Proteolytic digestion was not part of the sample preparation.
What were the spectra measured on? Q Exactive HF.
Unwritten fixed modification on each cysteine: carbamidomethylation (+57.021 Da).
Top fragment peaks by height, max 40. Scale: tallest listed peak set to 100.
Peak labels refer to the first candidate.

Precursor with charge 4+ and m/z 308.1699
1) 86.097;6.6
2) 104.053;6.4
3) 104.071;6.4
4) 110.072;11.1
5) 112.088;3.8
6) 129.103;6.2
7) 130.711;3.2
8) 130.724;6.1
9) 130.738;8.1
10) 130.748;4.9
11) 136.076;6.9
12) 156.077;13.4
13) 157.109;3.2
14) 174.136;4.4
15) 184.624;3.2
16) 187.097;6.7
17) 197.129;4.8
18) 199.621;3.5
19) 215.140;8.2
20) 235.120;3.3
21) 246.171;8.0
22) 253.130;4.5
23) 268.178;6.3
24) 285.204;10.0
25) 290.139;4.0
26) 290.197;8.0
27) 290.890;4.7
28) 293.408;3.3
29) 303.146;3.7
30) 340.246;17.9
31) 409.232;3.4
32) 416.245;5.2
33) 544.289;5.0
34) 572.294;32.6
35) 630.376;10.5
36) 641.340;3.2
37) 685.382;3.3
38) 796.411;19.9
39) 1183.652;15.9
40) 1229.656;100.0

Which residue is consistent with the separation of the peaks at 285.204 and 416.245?
The gap is 131.041, which matches methionine (M), residue mass 131.040.

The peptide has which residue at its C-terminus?
The residue is histidine (H).

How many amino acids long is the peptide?
9 residues long.

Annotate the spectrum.
156.077 y1 +H; 253.130 y2 +P; 409.232 y3 +R; 572.294 y4 +Y; 685.382 y5 +I; 285.204 b2 +RK; 416.245 b3 +M; 235.120 y2-18; 796.411 y6-18; 268.178 b2-17; 199.621 b3-18^2; 641.340 b5-17; 1229.656 parent; 86.097 imm. L/I; 104.053 imm. M; 110.072 imm. H; 112.088 imm. R-17; 136.076 imm. Y

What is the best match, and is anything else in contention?
RKMEIYRPH
Match probability: 99%

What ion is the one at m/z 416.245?
The ion b3 gives the peak at m/z 416.245; it corresponds to the first 3 residues (RKM), charge 1+.

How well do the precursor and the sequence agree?
Computed m/z 308.1698, giving +0.5 ppm error.

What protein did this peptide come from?
Histone deacetylase 1 (HDAC1, Q13547), residues 49 to 57 (not unique: other genes encoding it, 1).